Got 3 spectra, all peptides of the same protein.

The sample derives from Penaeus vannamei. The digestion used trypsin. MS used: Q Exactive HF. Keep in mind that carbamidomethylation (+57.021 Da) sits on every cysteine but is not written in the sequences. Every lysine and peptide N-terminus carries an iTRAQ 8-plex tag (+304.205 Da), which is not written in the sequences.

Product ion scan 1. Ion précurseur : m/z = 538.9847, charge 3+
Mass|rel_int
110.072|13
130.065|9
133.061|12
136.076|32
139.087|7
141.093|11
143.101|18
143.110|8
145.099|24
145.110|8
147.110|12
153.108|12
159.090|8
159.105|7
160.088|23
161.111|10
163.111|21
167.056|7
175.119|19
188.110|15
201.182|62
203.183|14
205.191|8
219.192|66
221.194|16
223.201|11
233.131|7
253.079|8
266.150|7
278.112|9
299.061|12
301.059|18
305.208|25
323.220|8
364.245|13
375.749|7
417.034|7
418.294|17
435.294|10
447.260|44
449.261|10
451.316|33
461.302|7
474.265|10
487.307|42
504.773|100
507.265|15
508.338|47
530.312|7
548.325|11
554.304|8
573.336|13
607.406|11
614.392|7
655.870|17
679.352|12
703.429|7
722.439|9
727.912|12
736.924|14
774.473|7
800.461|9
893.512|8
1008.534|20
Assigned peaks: 451.316 -> y1 +K; 508.338 -> y2 +G; 607.406 -> y3 +V; 722.439 -> y4 +D; 893.512 -> b5; 447.260 -> b5^2+; 1008.534 -> b6 +D; 504.773 -> b6^2+; 554.304 -> b7^2+ +V; 614.392 -> b3-17
Plausible peptides:
  RAVFDDVGK: 95%

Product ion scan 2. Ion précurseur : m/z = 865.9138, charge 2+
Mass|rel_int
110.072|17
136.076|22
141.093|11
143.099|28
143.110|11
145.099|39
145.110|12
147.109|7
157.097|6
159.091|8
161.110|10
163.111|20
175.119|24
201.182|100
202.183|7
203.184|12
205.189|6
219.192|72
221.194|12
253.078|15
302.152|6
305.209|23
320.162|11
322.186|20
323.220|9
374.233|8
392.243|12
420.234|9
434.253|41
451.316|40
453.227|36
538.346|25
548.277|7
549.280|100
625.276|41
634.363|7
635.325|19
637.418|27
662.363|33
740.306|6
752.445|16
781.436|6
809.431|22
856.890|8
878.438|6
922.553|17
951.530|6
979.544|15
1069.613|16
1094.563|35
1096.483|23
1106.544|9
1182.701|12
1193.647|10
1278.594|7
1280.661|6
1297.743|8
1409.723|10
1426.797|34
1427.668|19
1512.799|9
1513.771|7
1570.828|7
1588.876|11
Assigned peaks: 175.119 -> y1 +R; 322.186 -> y2 +F; 453.227 -> y3 +M; 625.276 -> y5 +GD; 740.306 -> y6 +D; 1096.483 -> y9 +GWI; 392.243 -> b1 +S; 635.325 -> b3 +QD; 878.438 -> b5 +GW; 1106.544 -> b7 +ID; 1278.594 -> b9 +GD; 856.890 -> precursor-18^2+; 159.091 -> imm(W)
Plausible peptides:
  SQDGWIDGDMFR: 99%

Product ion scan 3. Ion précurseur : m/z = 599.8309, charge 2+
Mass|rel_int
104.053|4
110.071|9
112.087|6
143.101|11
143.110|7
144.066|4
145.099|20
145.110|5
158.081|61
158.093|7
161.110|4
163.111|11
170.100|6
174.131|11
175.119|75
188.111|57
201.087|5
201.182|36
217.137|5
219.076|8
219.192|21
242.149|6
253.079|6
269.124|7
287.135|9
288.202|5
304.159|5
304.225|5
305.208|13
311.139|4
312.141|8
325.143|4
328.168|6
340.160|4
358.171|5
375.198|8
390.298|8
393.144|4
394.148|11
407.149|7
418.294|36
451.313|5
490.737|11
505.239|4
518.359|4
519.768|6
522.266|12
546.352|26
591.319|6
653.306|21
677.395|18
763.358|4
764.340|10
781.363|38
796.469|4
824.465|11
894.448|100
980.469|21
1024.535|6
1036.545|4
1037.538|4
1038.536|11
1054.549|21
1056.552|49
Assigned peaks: 175.119 -> y1 +R; 304.159 -> y2 +E; 375.198 -> y3 +A; 522.266 -> y4 +F; 653.306 -> y5 +M; 781.363 -> y6 +Q; 418.294 -> b1 +L; 546.352 -> b2 +Q; 677.395 -> b3 +M; 824.465 -> b4 +F; 1024.535 -> b6 +AE; 158.093 -> y1-17; 287.135 -> y2-17; 358.171 -> y3-17; 505.239 -> y4-17; 763.358 -> y6-18; 764.340 -> y6-17; 390.298 -> a1; 518.359 -> a2; 796.469 -> a4; 591.319 -> precursor-17^2+; 104.053 -> imm(M); 112.087 -> imm(R-17)
Plausible peptides:
  LQMFAER: 99%

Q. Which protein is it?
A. Myosin light chain (C7M84_002678, A0A3R7P8N3).

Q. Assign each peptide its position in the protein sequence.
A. RAVFDDVGK (31-39), LQMFAER (63-69), SQDGWIDGDMFR (88-99).

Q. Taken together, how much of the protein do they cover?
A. The coverage comes to 28 of 148 residues, or 19%.